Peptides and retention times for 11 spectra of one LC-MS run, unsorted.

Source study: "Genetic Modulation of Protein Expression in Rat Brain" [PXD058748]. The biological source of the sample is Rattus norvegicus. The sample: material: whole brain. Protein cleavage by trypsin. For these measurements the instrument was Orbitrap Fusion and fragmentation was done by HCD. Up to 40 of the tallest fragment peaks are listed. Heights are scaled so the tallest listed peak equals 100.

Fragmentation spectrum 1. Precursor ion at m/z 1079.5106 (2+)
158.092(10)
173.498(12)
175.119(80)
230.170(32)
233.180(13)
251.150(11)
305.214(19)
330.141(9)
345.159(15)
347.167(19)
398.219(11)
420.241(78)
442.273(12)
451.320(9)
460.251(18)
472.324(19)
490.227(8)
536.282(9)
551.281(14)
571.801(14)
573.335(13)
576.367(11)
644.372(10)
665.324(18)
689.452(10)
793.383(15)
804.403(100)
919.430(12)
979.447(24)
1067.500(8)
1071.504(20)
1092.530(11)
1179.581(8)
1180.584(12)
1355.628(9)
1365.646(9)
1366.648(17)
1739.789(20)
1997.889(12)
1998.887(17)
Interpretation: (+304.21)-DMNQGELFDC(+57.02)ALLGDR 99%
Fragment assignments:
158.092: y1-NH3
175.119: y1
305.214: cleaved tag
330.141: y3-NH3
345.159: C(+57.02)AL internal
347.167: y3
420.241: b1
460.251: y4
551.281: b2
573.335: y5
644.372: y6
665.324: b3
793.383: b4
804.403: y7
919.430: y8
979.447: b6
1092.530: b7
1179.581: y10
1365.646: y12
RT: 88.2 min

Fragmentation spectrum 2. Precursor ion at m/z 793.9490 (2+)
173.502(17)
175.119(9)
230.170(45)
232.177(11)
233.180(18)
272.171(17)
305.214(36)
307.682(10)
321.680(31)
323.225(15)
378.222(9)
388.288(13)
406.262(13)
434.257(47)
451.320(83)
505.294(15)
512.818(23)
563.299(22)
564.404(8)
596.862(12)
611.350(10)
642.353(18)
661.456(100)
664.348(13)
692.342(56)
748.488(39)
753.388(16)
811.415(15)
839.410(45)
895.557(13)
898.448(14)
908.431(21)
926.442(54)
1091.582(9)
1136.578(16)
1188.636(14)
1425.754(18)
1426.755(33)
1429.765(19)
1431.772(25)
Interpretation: (+304.21)-EEEFSPLK(+304.21) 99%
Fragment assignments:
305.214: cleaved tag
406.262: a1
434.257: b1
451.320: y1
563.299: b2
564.404: y2
661.456: y3
664.348: a3
692.342: b3
748.488: y4
811.415: a4
839.410: b4
895.557: y5
898.448: a5
908.431: b5-H2O
926.442: b5
1136.578: b7
RT: 54.6 min

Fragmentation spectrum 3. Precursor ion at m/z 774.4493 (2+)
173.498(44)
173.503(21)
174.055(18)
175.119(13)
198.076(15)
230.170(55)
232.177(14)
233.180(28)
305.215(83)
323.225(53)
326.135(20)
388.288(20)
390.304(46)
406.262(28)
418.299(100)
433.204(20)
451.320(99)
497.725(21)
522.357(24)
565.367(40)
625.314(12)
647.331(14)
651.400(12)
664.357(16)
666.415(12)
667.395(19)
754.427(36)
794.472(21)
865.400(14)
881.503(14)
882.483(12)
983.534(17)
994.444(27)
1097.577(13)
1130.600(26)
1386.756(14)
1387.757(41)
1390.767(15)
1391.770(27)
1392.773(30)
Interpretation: (+304.21)-IFTQSSEK(+304.21) 99%
Fragment assignments:
305.215: cleaved tag
390.304: a1
418.299: b1
451.320: y1
565.367: b2
666.415: b3
667.395: y3
754.427: y4
794.472: b4
881.503: b5
882.483: y5
983.534: y6
1097.577: b7
1130.600: y7
RT: 45.5 min

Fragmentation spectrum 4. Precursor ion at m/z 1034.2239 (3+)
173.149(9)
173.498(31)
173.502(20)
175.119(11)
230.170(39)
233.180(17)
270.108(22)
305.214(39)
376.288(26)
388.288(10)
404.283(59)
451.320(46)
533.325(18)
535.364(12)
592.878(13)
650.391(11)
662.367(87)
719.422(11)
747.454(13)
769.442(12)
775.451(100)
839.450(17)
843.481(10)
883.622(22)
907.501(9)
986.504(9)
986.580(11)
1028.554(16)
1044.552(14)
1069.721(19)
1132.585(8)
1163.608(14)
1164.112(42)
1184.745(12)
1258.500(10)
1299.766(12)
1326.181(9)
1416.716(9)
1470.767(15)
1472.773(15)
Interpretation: (+304.21)-VEELPGDSGVEFTHDDSVK(+304.21)K(+304.21) 99%
Fragment assignments:
270.108: PGD internal
305.214: cleaved tag
376.288: a1
404.283: b1
451.320: y1
533.325: b2
535.364: y4^2
592.878: y5^2
650.391: y6^2
662.367: b3
747.454: a4
769.442: y8^2
775.451: b4
883.622: y2
907.501: y10^2
1028.554: precursor-NH3^3
1044.552: b7
1069.721: y4
1163.608: y16^2
1184.745: y5
1299.766: y6
1416.716: b11
RT: 60.4 min

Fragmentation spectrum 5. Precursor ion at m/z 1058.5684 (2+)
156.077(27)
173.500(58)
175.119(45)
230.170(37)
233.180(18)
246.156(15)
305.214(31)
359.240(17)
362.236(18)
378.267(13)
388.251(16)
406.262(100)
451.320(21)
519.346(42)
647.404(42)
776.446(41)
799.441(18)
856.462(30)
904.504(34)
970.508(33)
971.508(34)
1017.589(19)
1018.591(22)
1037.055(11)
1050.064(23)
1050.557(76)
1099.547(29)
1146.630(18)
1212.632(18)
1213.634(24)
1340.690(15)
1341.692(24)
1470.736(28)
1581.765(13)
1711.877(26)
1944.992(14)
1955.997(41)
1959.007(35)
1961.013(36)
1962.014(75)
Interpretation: (+304.21)-TLQEQLENGPNTQLAR 99%
Fragment assignments:
175.119: y1
246.156: y2
305.214: cleaved tag
359.240: y3
378.267: a1
406.262: b1
519.346: b2
647.404: b3
776.446: b4
799.441: y7
856.462: y8
904.504: b5
970.508: y9
971.508: y9 isotope
1017.589: b6
1018.591: b6 isotope
1050.064: precursor-NH3^2
1099.547: y10
1146.630: b7
1212.632: y11
1213.634: y11 isotope
1340.690: y12
1341.692: y12 isotope
RT: 53.4 min

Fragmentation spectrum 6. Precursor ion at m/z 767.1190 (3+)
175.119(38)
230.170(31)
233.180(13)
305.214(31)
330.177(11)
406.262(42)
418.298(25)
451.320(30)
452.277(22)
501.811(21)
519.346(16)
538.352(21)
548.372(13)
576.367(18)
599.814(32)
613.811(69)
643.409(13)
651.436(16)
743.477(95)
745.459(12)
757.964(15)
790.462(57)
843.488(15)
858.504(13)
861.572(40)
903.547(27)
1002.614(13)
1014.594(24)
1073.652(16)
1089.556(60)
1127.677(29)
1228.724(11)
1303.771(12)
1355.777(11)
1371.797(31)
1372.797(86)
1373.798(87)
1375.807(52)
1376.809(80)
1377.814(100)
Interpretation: (+304.21)-LGPAAEMDHVIPLLSK(+304.21) 99%
Fragment assignments:
305.214: cleaved tag
418.298: b1
451.320: y1
538.352: y2
613.811: b9^2
643.409: b4
651.436: y3
843.488: b6
861.572: y5
1089.556: b8
Probable second peptide in the scan: (+304.21)-TLGVDLVALATR (2+, m/z 766.97): y1 175.119, b2 519.346, b3 576.367, y7 743.477, b5 790.462, y8 858.504, b6 903.547, b7 1002.614, y10 1014.594, b8 1073.652, y11 1127.677
RT: 93.3 min

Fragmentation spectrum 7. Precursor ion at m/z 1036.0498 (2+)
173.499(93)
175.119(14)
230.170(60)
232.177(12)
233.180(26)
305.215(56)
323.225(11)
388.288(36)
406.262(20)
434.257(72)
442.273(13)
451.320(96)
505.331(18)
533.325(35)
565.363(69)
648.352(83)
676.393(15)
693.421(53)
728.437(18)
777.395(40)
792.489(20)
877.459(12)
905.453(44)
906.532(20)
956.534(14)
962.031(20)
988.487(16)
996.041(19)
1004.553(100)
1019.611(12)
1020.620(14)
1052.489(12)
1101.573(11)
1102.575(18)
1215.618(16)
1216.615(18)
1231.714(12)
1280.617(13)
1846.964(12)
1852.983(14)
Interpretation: (+304.21)-EVDEQM(+15.99)LNVQNK(+304.21) 99%
Fragment assignments:
305.215: cleaved tag
406.262: a1
434.257: b1
451.320: y1
505.331: a2
533.325: b2
565.363: y2
648.352: b3
676.393: y3-NH3
693.421: y3
777.395: b4
792.489: y4
877.459: a5
905.453: b5
906.532: y5
988.487: b6-CH4SO
1019.611: y6
1020.620: y6 isotope
1052.489: b6
1101.573: b7-CH4SO
1215.618: b8-CH4SO
1216.615: b8-CH4SO isotope
RT: 47.6 min

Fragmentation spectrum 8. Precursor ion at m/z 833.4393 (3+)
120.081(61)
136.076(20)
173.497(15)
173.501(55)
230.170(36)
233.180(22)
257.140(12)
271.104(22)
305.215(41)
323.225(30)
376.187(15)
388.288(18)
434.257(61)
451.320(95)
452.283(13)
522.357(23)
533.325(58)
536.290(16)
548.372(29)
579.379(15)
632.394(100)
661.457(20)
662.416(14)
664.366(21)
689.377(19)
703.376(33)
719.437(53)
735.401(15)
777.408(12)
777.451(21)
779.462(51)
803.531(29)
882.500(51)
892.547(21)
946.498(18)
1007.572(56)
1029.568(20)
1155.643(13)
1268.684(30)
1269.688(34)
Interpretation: (+304.21)-EVVFLDFNHFYGM(+15.99)QK(+304.21) 99%
Fragment assignments:
120.081: imm F
136.076: imm Y
305.215: cleaved tag
376.187: FLD internal
434.257: b1
451.320: y1
533.325: b2
579.379: y2
632.394: b3
662.416: y3-CH4SO
703.376: b9^2
719.437: y4-CH4SO
779.462: b4
882.500: y5-CH4SO
892.547: b5
946.498: y5
1007.572: b6
1029.568: y6-CH4SO
1268.684: b8
1269.688: b8 isotope
RT: 92.1 min

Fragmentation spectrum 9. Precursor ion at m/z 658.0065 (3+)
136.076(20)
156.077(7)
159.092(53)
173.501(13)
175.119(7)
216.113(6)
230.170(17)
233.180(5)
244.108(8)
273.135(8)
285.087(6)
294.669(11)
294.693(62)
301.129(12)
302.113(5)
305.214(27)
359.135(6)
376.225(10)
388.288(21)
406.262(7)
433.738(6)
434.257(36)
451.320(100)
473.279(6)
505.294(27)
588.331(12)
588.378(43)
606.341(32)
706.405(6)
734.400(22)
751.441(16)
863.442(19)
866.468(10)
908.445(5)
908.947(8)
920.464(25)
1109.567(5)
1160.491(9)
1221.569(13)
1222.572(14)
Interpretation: (+304.21)-EATQEGWDYHK(+304.21) 99%
Fragment assignments:
136.076: imm Y
159.092: imm W
216.113: GW-CO internal
244.108: GW internal
273.135: YH-CO internal
294.693: y2^2
301.129: YH internal
302.113: WD internal
305.214: cleaved tag
359.135: GWD internal
376.225: y3^2
406.262: a1
433.738: y4^2
434.257: b1
451.320: y1
505.294: b2
588.331: b3-H2O
588.378: y2
606.341: b3
706.405: a4
734.400: b4
751.441: y3
863.442: b5
866.468: y4
920.464: b6
1109.567: y6
1221.569: b8
1222.572: b8 isotope
RT: 35.2 min

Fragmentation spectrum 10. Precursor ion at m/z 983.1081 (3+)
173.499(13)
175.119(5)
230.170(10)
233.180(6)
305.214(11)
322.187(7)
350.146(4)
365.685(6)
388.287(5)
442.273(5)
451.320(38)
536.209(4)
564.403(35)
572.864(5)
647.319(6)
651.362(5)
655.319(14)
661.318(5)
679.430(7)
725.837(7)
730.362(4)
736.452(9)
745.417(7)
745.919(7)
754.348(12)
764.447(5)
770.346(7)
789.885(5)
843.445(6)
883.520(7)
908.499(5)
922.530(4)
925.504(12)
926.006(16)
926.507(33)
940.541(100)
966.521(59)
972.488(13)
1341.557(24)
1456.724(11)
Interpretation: (+304.21)-HC(+57.02)QLEPDHEGVPEETDDFGEFR 99%
Fragment assignments:
175.119: y1
305.214: cleaved tag
322.187: y2
350.146: PDH internal
365.685: b3^2
442.273: b1
536.209: PDHEG internal
655.319: y5
661.318: b8^2
725.837: b9^2
730.362: b3
754.348: b10^2
770.346: y6
843.445: b4
972.488: b5
1341.557: y11
RT: 49.7 min

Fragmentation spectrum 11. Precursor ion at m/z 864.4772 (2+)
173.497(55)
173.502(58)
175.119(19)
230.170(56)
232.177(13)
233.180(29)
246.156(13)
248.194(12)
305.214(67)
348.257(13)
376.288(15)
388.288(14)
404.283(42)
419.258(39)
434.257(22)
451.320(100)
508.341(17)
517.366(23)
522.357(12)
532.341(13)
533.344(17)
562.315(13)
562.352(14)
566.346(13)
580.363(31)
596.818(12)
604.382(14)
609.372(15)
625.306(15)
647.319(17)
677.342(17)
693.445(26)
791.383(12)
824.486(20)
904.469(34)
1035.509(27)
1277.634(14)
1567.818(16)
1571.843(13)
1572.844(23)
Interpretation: (+304.21)-EQDNLMLEK(+304.21) 99%
Fragment assignments:
305.214: cleaved tag
434.257: b1
451.320: y1
562.315: b2
562.352: y2-H2O
580.363: y2
677.342: b3
693.445: y3
791.383: b4
824.486: y4
904.469: b5
1035.509: b6
1277.634: b8
RT: 53.2 min